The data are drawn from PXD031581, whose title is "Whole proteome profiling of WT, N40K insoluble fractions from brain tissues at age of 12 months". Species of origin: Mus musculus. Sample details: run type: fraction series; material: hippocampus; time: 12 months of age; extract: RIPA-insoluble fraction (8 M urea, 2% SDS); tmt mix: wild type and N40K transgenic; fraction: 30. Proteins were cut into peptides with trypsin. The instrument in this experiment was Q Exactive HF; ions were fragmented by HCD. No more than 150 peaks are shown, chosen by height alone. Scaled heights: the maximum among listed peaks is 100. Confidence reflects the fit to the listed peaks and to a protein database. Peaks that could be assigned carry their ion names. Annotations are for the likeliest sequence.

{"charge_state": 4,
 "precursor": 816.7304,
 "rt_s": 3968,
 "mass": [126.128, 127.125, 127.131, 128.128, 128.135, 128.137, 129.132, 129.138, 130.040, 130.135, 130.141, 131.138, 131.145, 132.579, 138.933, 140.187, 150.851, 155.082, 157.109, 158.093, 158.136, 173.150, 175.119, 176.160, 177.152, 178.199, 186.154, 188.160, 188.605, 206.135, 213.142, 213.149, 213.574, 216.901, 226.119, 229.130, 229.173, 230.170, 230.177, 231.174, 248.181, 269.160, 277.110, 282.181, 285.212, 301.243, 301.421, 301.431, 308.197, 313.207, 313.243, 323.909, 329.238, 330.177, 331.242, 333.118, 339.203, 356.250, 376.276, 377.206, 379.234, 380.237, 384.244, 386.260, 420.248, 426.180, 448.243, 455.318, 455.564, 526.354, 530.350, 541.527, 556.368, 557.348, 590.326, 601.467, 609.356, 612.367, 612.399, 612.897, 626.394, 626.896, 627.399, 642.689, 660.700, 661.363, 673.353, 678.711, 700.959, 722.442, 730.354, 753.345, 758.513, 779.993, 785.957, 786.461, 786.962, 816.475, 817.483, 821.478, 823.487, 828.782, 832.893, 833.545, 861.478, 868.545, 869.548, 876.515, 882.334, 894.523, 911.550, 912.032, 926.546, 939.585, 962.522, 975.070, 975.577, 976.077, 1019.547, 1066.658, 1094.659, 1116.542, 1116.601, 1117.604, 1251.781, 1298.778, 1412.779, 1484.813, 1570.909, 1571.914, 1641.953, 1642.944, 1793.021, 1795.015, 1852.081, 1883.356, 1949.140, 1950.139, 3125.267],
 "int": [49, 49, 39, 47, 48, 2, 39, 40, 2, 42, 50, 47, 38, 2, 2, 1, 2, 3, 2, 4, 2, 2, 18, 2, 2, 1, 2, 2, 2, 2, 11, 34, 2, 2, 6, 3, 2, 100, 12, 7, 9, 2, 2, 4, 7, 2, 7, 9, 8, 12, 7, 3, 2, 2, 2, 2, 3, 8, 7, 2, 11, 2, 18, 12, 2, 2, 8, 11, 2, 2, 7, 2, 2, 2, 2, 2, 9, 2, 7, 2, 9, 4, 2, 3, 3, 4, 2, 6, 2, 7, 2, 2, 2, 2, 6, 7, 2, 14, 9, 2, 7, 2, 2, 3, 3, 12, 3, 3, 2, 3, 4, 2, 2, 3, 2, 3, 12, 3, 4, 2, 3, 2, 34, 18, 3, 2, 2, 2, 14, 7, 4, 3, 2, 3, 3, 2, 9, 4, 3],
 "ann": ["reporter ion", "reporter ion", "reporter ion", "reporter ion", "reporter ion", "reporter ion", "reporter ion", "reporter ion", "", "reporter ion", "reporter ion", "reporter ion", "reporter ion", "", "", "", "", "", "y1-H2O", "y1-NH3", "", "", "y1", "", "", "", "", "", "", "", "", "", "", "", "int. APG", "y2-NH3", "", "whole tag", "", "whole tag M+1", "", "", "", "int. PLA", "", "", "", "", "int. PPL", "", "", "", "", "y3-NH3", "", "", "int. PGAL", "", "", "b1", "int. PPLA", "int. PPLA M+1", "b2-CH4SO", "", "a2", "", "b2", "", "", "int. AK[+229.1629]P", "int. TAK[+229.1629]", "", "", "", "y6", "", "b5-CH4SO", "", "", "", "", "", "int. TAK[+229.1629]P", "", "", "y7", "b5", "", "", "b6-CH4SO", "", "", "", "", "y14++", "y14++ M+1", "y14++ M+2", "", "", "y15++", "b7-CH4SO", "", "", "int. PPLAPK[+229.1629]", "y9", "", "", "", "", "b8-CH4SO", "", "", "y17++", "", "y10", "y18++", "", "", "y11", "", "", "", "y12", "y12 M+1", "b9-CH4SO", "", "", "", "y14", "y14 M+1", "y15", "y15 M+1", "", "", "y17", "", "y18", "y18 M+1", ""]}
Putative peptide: [+229.1629]-M[+15.9949]APGALTAK[+229.1629]PPLAPK[+229.1629]PGTTVASGVTAR
Est. probability: 90%
PTMs: a TMT 6/10/11-plex tag on the N-terminus, oxidation on M1, a TMT 6/10/11-plex tag on K9 and a TMT 6/10/11-plex tag on K15
Monoisotopic mass: 3262.9044 Da
Intensity explained: 72%
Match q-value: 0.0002
Source protein: TBC1 domain family member 10B (Tbc1d10b, Q8BHL3)
Species: Mus musculus
Stretches of unproven order: P3-A5, L6-K9, P11-L12, P14-K15, T19-V20, S22-A26